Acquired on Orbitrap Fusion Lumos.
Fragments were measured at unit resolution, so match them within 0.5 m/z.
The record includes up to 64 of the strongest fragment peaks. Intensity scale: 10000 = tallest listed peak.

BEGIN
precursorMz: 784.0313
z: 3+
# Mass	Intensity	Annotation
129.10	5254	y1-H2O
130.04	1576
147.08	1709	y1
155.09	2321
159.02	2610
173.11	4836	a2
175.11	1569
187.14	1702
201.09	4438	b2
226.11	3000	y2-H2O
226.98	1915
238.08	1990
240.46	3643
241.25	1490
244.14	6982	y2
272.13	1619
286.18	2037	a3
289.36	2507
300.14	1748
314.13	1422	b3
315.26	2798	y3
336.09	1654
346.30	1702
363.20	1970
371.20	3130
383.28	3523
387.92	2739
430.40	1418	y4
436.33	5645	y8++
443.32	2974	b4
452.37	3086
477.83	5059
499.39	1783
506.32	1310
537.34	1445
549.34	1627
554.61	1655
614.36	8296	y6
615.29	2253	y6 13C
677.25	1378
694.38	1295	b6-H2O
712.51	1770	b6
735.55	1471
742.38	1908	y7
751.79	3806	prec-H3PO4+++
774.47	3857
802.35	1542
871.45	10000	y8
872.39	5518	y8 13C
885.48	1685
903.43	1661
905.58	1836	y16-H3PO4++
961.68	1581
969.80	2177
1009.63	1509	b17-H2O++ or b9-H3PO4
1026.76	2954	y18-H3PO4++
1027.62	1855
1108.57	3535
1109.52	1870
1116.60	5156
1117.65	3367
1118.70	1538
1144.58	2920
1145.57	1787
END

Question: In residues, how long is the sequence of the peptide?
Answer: The peptide is 20 residues long.

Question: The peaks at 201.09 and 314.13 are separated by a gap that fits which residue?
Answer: A gap of 113.04 fits leucine or isoleucine (L/I), residue mass 113.08.

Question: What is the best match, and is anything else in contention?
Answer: AELELRVS(+79.97)ENEEEKPSDAPK (0.98)